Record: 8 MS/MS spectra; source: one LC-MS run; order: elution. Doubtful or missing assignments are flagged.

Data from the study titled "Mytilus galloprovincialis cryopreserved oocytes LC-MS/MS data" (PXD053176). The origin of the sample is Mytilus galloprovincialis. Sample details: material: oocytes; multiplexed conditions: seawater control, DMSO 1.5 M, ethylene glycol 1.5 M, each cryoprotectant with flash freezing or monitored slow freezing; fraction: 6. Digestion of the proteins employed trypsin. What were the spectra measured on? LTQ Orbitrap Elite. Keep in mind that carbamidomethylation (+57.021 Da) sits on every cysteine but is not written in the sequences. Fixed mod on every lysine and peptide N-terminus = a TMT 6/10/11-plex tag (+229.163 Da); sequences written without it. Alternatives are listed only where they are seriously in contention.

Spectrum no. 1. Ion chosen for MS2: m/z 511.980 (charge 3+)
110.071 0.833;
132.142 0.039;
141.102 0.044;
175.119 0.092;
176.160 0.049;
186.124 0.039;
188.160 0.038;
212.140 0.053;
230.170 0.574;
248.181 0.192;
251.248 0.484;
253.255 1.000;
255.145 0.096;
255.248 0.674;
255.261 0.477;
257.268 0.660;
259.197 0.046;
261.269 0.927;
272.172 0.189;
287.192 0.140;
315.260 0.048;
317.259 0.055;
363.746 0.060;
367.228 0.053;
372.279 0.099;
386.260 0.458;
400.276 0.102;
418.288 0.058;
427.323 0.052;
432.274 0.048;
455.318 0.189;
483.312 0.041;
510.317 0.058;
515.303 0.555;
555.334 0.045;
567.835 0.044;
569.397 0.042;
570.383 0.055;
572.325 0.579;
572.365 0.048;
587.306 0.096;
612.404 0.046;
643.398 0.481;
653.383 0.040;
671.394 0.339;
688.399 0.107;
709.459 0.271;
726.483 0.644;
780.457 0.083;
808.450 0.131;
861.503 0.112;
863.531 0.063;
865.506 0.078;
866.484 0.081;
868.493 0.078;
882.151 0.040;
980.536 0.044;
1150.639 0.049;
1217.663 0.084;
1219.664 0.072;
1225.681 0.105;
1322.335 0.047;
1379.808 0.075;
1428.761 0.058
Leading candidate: GIN(+0.98)GVHPKPR
Assignment confidence: 0.99
Bond coverage: 8 of 9 | Source protein: Large ribosomal subunit protein uL30 (MGAL_10B033177, A0A8B6E6I0)
Peak annotations: 110.071 -> imm H | 175.119 -> y1 | 230.170 -> cleaved tag | 255.145 -> y2-NH3 | 259.197 -> a1 | 272.172 -> y2 | 287.192 -> b1 | 363.746 -> y4^2 | 372.279 -> a2 | 400.276 -> b2 | 432.274 -> y5^2 | 510.317 -> y7^2 | 515.303 -> b3 | 567.835 -> y8^2 | 572.325 -> b4 | 612.404 -> y3-NH3 | 643.398 -> a5 | 653.383 -> b5-H2O | 671.394 -> b5 | 709.459 -> y4-NH3 | 726.483 -> y4 | 780.457 -> a6 | 808.450 -> b6

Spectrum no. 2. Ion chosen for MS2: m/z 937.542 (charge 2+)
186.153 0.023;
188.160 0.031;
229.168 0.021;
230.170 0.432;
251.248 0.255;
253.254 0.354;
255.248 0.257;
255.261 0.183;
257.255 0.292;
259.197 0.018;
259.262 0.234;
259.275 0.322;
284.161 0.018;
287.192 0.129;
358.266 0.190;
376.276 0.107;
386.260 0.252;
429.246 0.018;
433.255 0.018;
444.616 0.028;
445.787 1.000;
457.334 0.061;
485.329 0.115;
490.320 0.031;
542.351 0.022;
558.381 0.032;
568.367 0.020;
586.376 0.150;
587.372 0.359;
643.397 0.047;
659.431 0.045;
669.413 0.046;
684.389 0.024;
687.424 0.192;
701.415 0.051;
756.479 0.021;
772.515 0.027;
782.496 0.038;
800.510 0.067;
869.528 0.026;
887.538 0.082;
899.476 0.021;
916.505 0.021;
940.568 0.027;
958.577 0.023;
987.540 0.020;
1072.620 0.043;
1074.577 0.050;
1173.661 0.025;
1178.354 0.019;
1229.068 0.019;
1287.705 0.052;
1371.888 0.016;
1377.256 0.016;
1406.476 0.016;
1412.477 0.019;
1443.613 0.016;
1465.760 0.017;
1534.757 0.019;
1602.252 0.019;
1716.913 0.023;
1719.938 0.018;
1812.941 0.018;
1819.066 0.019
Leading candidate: GVVTTISANTNPNK
Assignment confidence: 0.99
Bond coverage: 13 of 13 | Source protein: Hemicentin (MGAL_10B047027, A0A8B6FU41)
Peak annotations: 230.170 -> cleaved tag | 259.197 -> a1 | 287.192 -> b1 | 358.266 -> a2 | 376.276 -> y1 | 386.260 -> b2 | 457.334 -> a3 | 485.329 -> b3 | 490.320 -> y2 | 558.381 -> a4 | 568.367 -> b4-H2O | 586.376 -> b4 | 587.372 -> y3 | 659.431 -> a5 | 669.413 -> b5-H2O | 684.389 -> y4-NH3 | 687.424 -> b5 | 701.415 -> y4 | 772.515 -> a6 | 782.496 -> b6-H2O | 800.510 -> b6 | 869.528 -> b7-H2O | 887.538 -> b7 | 899.476 -> y6-NH3 | 916.505 -> y6 | 940.568 -> b8-H2O | 958.577 -> b8 | 987.540 -> y7 | 1072.620 -> b9 | 1074.577 -> y8 | 1173.661 -> b10 | 1287.705 -> b11

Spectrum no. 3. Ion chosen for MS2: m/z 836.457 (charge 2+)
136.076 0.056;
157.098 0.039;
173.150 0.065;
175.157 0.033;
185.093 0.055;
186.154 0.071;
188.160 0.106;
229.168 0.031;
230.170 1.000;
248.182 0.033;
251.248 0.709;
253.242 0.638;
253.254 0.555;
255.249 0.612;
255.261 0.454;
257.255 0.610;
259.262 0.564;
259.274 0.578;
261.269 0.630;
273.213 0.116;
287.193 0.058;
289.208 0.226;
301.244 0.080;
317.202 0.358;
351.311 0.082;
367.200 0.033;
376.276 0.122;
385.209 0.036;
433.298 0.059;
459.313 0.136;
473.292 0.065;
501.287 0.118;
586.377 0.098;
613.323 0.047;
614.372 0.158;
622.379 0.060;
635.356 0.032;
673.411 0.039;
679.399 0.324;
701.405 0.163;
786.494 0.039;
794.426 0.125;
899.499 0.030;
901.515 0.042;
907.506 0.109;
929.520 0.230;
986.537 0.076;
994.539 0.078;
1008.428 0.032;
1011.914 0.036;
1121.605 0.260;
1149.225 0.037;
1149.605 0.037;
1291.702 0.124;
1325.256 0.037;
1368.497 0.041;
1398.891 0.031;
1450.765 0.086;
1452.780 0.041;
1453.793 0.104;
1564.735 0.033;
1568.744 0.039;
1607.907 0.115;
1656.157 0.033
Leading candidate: SPSLSLDGYM(+15.99)K
Assignment confidence: 0.85
Bond coverage: 8 of 10
Peak annotations: 136.076 -> imm Y | 230.170 -> cleaved tag | 289.208 -> a1 | 317.202 -> b1 | 376.276 -> y1 | 459.313 -> y2-CH4SO | 473.292 -> a3 | 501.287 -> b3 | 586.377 -> a4 | 614.372 -> b4 | 622.379 -> y3-CH4SO | 673.411 -> a5 | 679.399 -> y4-CH4SO | 701.405 -> b5 | 794.426 -> y5-CH4SO | 901.515 -> a7 | 907.506 -> y6-CH4SO | 929.520 -> b7 | 986.537 -> b8 | 994.539 -> y7-CH4SO | 1121.605 -> a9 | 1149.605 -> b9

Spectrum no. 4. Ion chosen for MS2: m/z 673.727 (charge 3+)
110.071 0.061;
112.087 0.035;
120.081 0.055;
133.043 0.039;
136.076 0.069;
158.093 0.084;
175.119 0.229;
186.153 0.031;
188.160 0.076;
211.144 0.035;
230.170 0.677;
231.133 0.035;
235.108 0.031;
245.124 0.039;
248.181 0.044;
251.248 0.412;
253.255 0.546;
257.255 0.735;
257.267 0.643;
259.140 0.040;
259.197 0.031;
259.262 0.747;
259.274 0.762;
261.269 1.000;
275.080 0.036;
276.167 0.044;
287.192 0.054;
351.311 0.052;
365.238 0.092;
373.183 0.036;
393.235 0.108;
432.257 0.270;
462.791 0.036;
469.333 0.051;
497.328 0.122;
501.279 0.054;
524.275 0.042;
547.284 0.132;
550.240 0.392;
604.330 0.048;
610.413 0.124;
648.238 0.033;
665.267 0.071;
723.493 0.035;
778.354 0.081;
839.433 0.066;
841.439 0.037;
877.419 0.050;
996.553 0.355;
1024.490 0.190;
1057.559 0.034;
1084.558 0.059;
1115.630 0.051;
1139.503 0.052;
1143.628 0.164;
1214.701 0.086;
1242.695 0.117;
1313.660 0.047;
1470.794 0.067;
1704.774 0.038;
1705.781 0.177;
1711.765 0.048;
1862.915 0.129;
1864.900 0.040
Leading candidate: GPLIIYNKDN(+0.98)GISR
Assignment confidence: 0.60
Peak annotations: 112.087 -> imm R-NH3 | 136.076 -> imm Y | 158.093 -> y1-NH3 | 175.119 -> y1 | 230.170 -> cleaved tag | 245.124 -> y2-NH3 | 259.197 -> a1 | 287.192 -> b1 | 432.257 -> y4 | 469.333 -> a3 | 497.328 -> b3 | 501.279 -> y7-H2O^2 | 547.284 -> y5 | 610.413 -> b4 | 723.493 -> b5

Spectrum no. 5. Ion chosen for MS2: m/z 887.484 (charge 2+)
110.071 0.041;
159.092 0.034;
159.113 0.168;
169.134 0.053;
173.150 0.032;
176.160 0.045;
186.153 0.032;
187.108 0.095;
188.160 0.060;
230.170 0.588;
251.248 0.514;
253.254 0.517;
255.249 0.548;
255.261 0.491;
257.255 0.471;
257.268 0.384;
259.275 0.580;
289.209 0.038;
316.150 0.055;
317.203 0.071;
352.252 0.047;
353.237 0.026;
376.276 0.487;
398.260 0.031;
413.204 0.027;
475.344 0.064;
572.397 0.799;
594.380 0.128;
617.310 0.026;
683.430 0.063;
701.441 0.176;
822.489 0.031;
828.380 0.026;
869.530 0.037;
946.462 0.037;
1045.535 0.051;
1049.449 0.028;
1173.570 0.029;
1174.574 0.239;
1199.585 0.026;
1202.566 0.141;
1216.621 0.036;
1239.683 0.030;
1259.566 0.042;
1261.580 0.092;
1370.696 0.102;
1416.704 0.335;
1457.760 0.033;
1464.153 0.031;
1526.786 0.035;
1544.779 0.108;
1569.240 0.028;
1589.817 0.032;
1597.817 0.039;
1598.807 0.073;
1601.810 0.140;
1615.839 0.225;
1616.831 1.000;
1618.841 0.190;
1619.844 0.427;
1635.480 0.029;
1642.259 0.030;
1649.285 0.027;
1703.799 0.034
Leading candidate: SQICFSVEPVK plus a sodium ion in place of a proton (+21.982 Da), site not determined
Assignment confidence: 0.90
Source protein: Vitellogenin (MGAL_10B083961, A0A8B6F3S5)
Peak annotations: 230.170 -> cleaved tag | 289.209 -> a1 | 317.203 -> b1 | 376.276 -> y1 | 475.344 -> y2 | 572.397 -> y3 | 822.489 -> y5 | 1174.574 -> a8 | 1199.585 -> y8-NH3 | 1202.566 -> b8 | 1216.621 -> y8 | 1457.760 -> y10

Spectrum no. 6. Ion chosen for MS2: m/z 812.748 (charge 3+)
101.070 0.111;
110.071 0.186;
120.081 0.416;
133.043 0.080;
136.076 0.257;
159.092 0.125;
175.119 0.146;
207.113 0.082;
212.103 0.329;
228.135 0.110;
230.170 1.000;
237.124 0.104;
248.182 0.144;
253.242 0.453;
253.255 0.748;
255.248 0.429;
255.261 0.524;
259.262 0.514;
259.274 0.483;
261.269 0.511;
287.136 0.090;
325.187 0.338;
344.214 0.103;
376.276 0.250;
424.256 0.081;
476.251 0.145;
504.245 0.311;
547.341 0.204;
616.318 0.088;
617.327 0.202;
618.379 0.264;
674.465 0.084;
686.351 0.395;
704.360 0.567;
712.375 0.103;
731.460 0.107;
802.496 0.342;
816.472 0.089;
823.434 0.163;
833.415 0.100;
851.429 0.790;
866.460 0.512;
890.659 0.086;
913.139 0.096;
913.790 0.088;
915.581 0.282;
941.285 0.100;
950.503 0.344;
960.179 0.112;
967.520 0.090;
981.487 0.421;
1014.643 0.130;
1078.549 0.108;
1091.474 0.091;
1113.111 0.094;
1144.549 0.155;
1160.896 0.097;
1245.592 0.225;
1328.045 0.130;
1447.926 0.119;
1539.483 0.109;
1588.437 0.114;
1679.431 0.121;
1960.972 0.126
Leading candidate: NCLSFVQITYN(+0.98)GALQHNAR
Assignment confidence: 0.99
Bond coverage: 12 of 18 | Source protein: Vitellogenin domain-containing protein (MGAL_10B060088, A0A8B6F476)
Peak annotations: 101.070 -> imm Q | 110.071 -> imm H | 120.081 -> imm F | 133.043 -> imm C(cam) | 136.076 -> imm Y | 175.119 -> y1 | 230.170 -> cleaved tag | 344.214 -> b1 | 476.251 -> a2 | 504.245 -> b2 | 617.327 -> b3 | 686.351 -> b4-H2O | 704.360 -> b4 | 823.434 -> a5 | 833.415 -> b5-H2O | 851.429 -> b5 | 866.460 -> y8 | 950.503 -> b6 | 981.487 -> y9 | 1078.549 -> b7 | 1144.549 -> y10 | 1245.592 -> y11

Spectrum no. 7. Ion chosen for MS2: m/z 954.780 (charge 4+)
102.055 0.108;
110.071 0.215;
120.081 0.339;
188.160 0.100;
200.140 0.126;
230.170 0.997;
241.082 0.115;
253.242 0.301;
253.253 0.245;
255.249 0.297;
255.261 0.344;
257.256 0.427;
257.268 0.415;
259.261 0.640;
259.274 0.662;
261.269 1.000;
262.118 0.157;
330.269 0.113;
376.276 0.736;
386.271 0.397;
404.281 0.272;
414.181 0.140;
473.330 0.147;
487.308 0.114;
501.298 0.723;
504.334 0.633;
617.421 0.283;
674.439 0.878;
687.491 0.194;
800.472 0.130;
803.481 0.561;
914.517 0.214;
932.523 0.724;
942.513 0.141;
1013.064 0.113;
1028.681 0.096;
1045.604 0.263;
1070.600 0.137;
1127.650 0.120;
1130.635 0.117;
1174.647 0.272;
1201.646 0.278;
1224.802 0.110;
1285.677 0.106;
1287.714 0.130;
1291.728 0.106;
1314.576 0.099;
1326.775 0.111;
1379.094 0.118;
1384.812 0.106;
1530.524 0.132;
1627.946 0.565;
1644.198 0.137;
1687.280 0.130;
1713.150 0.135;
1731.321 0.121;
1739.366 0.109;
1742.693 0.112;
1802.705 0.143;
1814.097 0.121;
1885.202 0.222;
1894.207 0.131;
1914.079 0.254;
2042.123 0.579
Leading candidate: RN(+0.98)GAIAETINKPMGQVFNLQEIEEGLQK
Assignment confidence: 0.85
Bond coverage: 13 of 27 | Source protein: Alanine--glyoxylate aminotransferase (MGAL_10B003158, A0A8B6DK82)
Peak annotations: 102.055 -> imm E | 120.081 -> imm F | 230.170 -> cleaved tag | 376.276 -> y1 | 386.271 -> b1 | 414.181 -> internal PMGQ | 487.308 -> y2-NH3 | 501.298 -> b2 | 504.334 -> y2 | 617.421 -> y3 | 674.439 -> y4 | 803.481 -> y5 | 914.517 -> y6-H2O | 932.523 -> y6 | 942.513 -> b7 | 1045.604 -> y7 | 1070.600 -> b16^2 | 1174.647 -> y8 | 1285.677 -> y9-NH3 | 1627.946 -> b11

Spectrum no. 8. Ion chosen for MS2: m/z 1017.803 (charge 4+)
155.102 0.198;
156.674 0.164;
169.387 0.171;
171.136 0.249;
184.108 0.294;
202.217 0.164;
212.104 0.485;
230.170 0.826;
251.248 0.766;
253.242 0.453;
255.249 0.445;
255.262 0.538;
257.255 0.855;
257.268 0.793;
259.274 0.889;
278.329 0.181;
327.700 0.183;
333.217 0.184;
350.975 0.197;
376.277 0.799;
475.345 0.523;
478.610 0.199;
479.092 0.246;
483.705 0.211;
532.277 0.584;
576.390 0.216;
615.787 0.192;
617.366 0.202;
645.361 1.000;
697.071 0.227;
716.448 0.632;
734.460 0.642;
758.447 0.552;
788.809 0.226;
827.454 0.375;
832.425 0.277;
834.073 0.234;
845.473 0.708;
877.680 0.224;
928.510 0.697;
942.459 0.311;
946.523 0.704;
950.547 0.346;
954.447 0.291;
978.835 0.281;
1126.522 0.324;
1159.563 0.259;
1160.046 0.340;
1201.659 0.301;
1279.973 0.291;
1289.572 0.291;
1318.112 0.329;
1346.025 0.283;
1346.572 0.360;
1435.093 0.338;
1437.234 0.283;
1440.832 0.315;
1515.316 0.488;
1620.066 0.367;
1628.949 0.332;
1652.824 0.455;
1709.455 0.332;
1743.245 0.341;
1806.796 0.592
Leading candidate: GNMLLSTPILEDIKIEYDVN(+0.98)GNPNSFGTTVK
Assignment confidence: 0.70
Alternative assignments: GNMLLSTPILEDIKIEYDVNGN(+0.98)PNSFGTTVK (prob. 0.10); GNMLLSTPILEDIKIEYDVNGNPN(+0.98)SFGTTVK (prob. 0.05)
Source protein: Uncharacterized protein (MGAL_10B092382B, A0A8B6HP92)
Peak annotations (best match): 230.170 -> cleaved tag | 376.277 -> y1 | 475.345 -> y2 | 532.277 -> b3 | 576.390 -> y3 | 617.366 -> a4 | 645.361 -> b4 | 716.448 -> y5-H2O | 734.460 -> y5 | 758.447 -> b5 | 827.454 -> b6-H2O | 845.473 -> b6 | 928.510 -> b7-H2O | 946.523 -> b7 | 950.547 -> y7-H2O